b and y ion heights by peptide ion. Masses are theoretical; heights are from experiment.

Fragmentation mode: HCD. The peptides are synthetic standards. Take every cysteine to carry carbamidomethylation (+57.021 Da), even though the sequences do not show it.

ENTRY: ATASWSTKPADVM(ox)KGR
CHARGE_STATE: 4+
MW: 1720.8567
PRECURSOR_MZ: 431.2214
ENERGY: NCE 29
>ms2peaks
MZ: 173.092, rel_int: 42, label: b2
MZ: 175.119, rel_int: 4, label: y1
MZ: 232.140, rel_int: 6, label: y2
MZ: 254.139, rel_int: 5, label: y4^2
MZ: 297.157, rel_int: 2, label: y8^3
MZ: 303.673, rel_int: 28, label: y5^2
MZ: 360.235, rel_int: 13, label: y3
MZ: 361.187, rel_int: 2, label: y6^2
MZ: 396.705, rel_int: 2, label: y7^2
MZ: 402.548, rel_int: 6, label: y11^3
MZ: 445.232, rel_int: 41, label: y8^2
MZ: 464.575, rel_int: 34, label: y12^3
MZ: 493.586, rel_int: 48, label: y13^3
MZ: 497.582, rel_int: 1, label: b14^3
MZ: 507.271, rel_int: 11, label: y4
MZ: 509.279, rel_int: 20, label: y9^2
MZ: 517.265, rel_int: 42, label: y14^3
MZ: 550.947, rel_int: 9, label: y15^3
MZ: 559.803, rel_int: 18, label: y10^2
MZ: 603.319, rel_int: 100, label: y11^2
MZ: 606.339, rel_int: 8, label: y5
MZ: 696.359, rel_int: 40, label: y12^2
MZ: 721.366, rel_int: 5, label: y6
MZ: 739.875, rel_int: 38, label: y13^2
MZ: 775.393, rel_int: 3, label: y14^2
MZ: 792.403, rel_int: 4, label: y7
MZ: 889.456, rel_int: 44, label: y8
$$$$

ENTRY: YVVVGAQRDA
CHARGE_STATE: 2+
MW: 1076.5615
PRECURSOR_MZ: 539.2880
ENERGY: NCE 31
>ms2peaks
MZ: 263.139, rel_int: 86, label: b2
MZ: 358.688, rel_int: 4, label: y7^2
MZ: 361.183, rel_int: 2, label: y3
MZ: 362.207, rel_int: 30, label: b3
MZ: 408.222, rel_int: 2, label: y8^2
MZ: 461.276, rel_int: 2, label: b4
MZ: 489.242, rel_int: 6, label: y4
MZ: 560.279, rel_int: 10, label: y5
MZ: 617.300, rel_int: 100, label: y6
MZ: 716.369, rel_int: 74, label: y7
MZ: 815.437, rel_int: 92, label: y8
MZ: 914.505, rel_int: 6, label: y9
$$$$

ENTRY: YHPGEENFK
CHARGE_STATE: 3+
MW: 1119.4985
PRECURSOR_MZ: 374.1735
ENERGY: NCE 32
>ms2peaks
MZ: 147.113, rel_int: 33, label: y1
MZ: 294.181, rel_int: 30, label: y2
MZ: 301.130, rel_int: 100, label: b2
MZ: 398.182, rel_int: 2, label: b3
MZ: 408.224, rel_int: 13, label: y3
MZ: 410.695, rel_int: 1, label: y7^2
MZ: 455.204, rel_int: 12, label: b4
MZ: 537.267, rel_int: 8, label: y4
MZ: 584.246, rel_int: 6, label: b5
MZ: 666.309, rel_int: 1, label: y5
MZ: 713.289, rel_int: 1, label: b6
MZ: 723.331, rel_int: 4, label: y6
MZ: 820.384, rel_int: 2, label: y7
$$$$

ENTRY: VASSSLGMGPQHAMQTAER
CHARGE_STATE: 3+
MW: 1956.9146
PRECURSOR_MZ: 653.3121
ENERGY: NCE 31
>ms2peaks
MZ: 171.113, rel_int: 54, label: b2
MZ: 175.119, rel_int: 34, label: y1
MZ: 258.145, rel_int: 22, label: b3
MZ: 472.224, rel_int: 8, label: y8^2
MZ: 476.246, rel_int: 9, label: y4
MZ: 584.780, rel_int: 19, label: y10^2
MZ: 604.305, rel_int: 56, label: y5
MZ: 613.291, rel_int: 57, label: y11^2
MZ: 678.811, rel_int: 21, label: y12^2
MZ: 707.322, rel_int: 100, label: y13^2
MZ: 735.345, rel_int: 21, label: y6
MZ: 763.864, rel_int: 41, label: y14^2
MZ: 790.376, rel_int: 9, label: b9
MZ: 806.383, rel_int: 33, label: y7
MZ: 807.380, rel_int: 43, label: y15^2
MZ: 850.896, rel_int: 33, label: y16^2
MZ: 894.412, rel_int: 92, label: y17^2
MZ: 929.930, rel_int: 25, label: y18^2
MZ: 943.441, rel_int: 25, label: y8
MZ: 1071.500, rel_int: 19, label: y9
MZ: 1168.553, rel_int: 12, label: y10
MZ: 1225.574, rel_int: 21, label: y11
MZ: 1413.636, rel_int: 9, label: y13
$$$$

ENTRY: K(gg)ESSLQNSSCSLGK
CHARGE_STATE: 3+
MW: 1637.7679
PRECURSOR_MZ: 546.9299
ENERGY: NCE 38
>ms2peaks
MZ: 147.113, rel_int: 69, label: y1
MZ: 159.113, rel_int: 8, label: y3^2
MZ: 204.134, rel_int: 100, label: y2
MZ: 317.218, rel_int: 36, label: y3
MZ: 372.188, rel_int: 44, label: b2
MZ: 404.250, rel_int: 56, label: y4
MZ: 459.220, rel_int: 21, label: b3
MZ: 546.252, rel_int: 80, label: b4
MZ: 564.281, rel_int: 58, label: y5
MZ: 651.313, rel_int: 89, label: y6
MZ: 659.336, rel_int: 62, label: b5
MZ: 738.345, rel_int: 60, label: y7
MZ: 787.394, rel_int: 35, label: b6
MZ: 852.388, rel_int: 70, label: y8
$$$$